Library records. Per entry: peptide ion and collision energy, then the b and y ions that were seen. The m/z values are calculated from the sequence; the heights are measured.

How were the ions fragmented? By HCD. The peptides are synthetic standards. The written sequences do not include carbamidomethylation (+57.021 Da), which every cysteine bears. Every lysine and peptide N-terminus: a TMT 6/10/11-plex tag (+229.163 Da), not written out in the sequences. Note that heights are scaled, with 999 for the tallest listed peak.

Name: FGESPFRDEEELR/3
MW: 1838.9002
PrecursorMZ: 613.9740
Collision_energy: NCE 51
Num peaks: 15
175.119 999 y1
288.203 569 y2
377.239 250 b1
417.246 90 y3
434.260 360 b2
546.288 70 y4
563.303 549 b3
583.296 40 b8(2+)
647.817 10 b9(2+)
650.335 270 b4
675.331 120 y5
712.338 10 b10(2+)
732.342 30 y12(2+)
790.358 70 y6
894.456 20 b6

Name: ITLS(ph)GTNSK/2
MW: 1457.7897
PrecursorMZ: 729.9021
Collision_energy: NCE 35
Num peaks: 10
343.254 999 b1
376.276 370 y1
444.302 559 b2
463.308 230 y2
557.386 250 b3
577.351 200 y3
678.398 100 y4
735.420 519 y5
902.418 40 y6
1116.550 30 y8

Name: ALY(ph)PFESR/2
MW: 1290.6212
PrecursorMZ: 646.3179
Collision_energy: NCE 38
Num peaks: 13
175.119 360 y1
262.151 999 y2
301.207 420 b1
391.194 120 y3
414.291 420 b2
538.262 10 y4
635.315 270 y5
657.321 749 b3
754.374 20 b4
878.344 70 y6
901.442 170 b5
991.428 120 y7
1030.485 150 b6

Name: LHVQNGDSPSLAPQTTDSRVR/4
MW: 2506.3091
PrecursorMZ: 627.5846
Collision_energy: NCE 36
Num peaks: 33
175.119 323 y1
240.660 229 b2(2+)
259.164 156 y4(2+)
274.187 31 y2
290.194 62 b3(2+)
343.254 302 b1
354.224 343 b4(2+)
411.245 125 b5(2+)
439.756 114 b6(2+)
476.592 73 y13(3+)
480.313 999 b2
497.269 302 b7(2+)
517.320 229 y4
530.281 583 y9(2+)
540.785 104 b8(2+)
565.799 260 y10(2+)
579.382 510 b3
589.312 73 b9(2+)
622.341 250 y11(2+)
632.828 42 b10(2+)
665.857 333 y12(2+)
707.440 135 b4
714.384 822 y13(2+)
733.395 52 y6
757.900 593 y14(2+)
778.406 52 b20(3+)
815.413 156 y15(2+)
834.443 62 y7
843.924 219 y16(2+)
900.945 291 y17(2+)
993.531 73 b7
1059.554 187 y9
1080.564 73 b8

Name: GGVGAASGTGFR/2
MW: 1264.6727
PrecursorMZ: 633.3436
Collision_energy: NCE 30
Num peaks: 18
175.119 999 y1
287.192 230 b1
344.213 310 b2
443.282 769 b3
500.303 190 b4
537.278 220 y5
571.340 500 b5
642.377 769 b6
695.347 350 y7
729.409 300 b7
766.384 160 y8
786.431 340 b8
823.406 799 y9
887.478 529 b9
922.474 200 y10
944.500 589 b10
979.496 270 y11
1091.568 519 b11

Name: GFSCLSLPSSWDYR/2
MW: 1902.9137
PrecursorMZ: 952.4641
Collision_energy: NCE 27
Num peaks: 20
175.119 80 y1
287.192 40 b1
338.182 999 y2
434.260 70 b2
453.209 30 y3
521.292 30 b3
639.289 20 y4
681.323 50 b4
794.407 80 b5
881.439 150 b6
910.405 230 y7
994.523 290 b7
1023.489 40 y8
1110.521 60 y9
1178.608 20 b9
1223.605 30 y10
1265.640 20 b10
1383.636 20 y11
1470.668 30 y12
1566.746 170 b12

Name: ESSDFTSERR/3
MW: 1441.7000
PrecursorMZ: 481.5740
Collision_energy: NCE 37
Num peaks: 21
166.114 200 y2(2+)
175.119 240 y1
230.635 10 y3(2+)
274.151 20 y4(2+)
324.675 40 y5(2+)
331.220 80 y2
359.213 80 b1
398.209 519 y6(2+)
446.245 90 b2
455.723 20 y7(2+)
499.239 20 y8(2+)
533.277 110 b3
542.755 100 y9(2+)
547.295 60 y4
634.801 70 b9(2+)
648.304 999 b4
795.372 100 b5
896.420 10 b6
983.452 10 b7
1084.502 20 y9
1112.495 20 b8

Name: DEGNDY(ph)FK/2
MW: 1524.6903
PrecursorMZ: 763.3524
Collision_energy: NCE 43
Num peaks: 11
345.197 999 b1
376.276 639 y1
474.240 420 b2
523.344 290 y2
531.261 180 b3
645.304 160 b4
760.331 759 b5
766.374 200 y3
881.401 80 y4
1003.361 60 b6
1052.465 100 y6

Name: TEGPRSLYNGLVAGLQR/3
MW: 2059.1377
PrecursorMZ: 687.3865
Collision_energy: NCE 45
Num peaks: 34
175.119 999 y1
303.178 140 y2
331.218 240 b1
385.722 170 b5(2+)
416.262 30 y3
429.238 50 b6(2+)
460.260 410 b2
473.283 180 y4
485.780 60 b7(2+)
517.282 519 b3
544.320 440 y5
567.311 130 b8(2+)
602.346 20 y11(2+)
614.335 60 b4
624.333 240 b9(2+)
643.389 330 y6
652.843 959 b10(2+)
709.385 529 b11(2+)
756.473 100 y7
758.920 210 b12(2+)
770.436 30 b5
772.439 40 y14(2+)
794.438 80 b13(2+)
800.950 170 y15(2+)
813.494 300 y8
822.949 90 b14(2+)
857.468 40 b6
927.537 330 y9
943.520 40 b16(2+)
1090.600 320 y10
1203.684 140 y11
1290.716 190 y12
1304.680 130 b10
1417.764 50 b11

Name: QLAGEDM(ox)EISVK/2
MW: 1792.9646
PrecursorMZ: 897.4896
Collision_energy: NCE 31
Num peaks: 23
358.229 899 b1
376.276 889 y1
471.313 699 b2
475.344 290 y2
542.350 749 b3
562.376 659 y3
599.371 110 b4
675.460 330 y4
718.879 30 y11(2+)
728.414 360 b5
804.503 130 y5
843.441 999 b6
951.538 320 y6
990.476 60 b7
1066.565 130 y7
1119.519 190 b8
1195.608 80 y8
1232.603 200 b9
1252.629 280 y9
1319.635 120 b10
1323.666 280 y10
1418.703 140 b11
1436.750 270 y11

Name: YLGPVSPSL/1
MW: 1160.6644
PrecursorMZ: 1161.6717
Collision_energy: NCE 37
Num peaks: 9
219.134 60 y2
316.187 180 y3
393.234 999 b1
403.219 110 y4
506.318 480 b2
563.339 619 b3
660.392 100 b4
759.460 250 b5
846.492 170 b6

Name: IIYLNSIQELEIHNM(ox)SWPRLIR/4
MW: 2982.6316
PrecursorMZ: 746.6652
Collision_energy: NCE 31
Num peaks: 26
175.119 70 y1
343.254 60 b1
442.568 40 y10(3+)
456.338 140 b2
560.972 50 y13(3+)
594.819 100 y9(2+)
603.986 40 y14(3+)
619.402 440 b3
646.672 50 y15(3+)
663.348 320 y10(2+)
684.367 70 y16(3+)
713.377 30 y17(3+)
719.890 260 y11(2+)
732.486 519 b4
784.412 420 y12(2+)
840.954 410 y13(2+)
846.529 340 b5
905.475 559 y14(2+)
933.561 719 b6
969.504 999 y15(2+)
1026.046 120 y16(2+)
1046.645 220 b7
1069.562 70 y17(2+)
1126.584 80 y18(2+)
1174.703 40 b8
1303.746 60 b9

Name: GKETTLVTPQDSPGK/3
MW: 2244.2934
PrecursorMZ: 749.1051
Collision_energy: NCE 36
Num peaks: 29
265.679 91 y3(2+)
287.192 15 b1
376.276 197 y1
387.250 61 b3(2+)
430.737 15 y6(2+)
433.297 182 y2
437.774 76 b4(2+)
479.264 303 y7(2+)
488.297 409 b5(2+)
529.788 91 y8(2+)
530.350 772 y3
544.839 999 b6(2+)
594.374 878 b7(2+)
617.382 681 y4
644.897 741 b8(2+)
693.424 30 b9(2+)
732.409 409 y5
757.453 45 b10(2+)
773.492 30 b3
814.967 121 b11(2+)
858.483 45 b12(2+)
860.468 136 y6
957.520 878 y7
975.588 121 b5
1058.568 227 y8
1088.672 257 b6
1157.636 61 y9
1187.740 288 b7
1288.788 242 b8

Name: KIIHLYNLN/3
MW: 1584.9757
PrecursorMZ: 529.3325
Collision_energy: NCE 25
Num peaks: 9
133.061 228 y1
246.145 157 y2
360.188 57 y3
407.302 29 b3(2+)
475.831 271 b4(2+)
532.373 328 b5(2+)
613.905 385 b6(2+)
670.926 999 b7(2+)
727.468 371 b8(2+)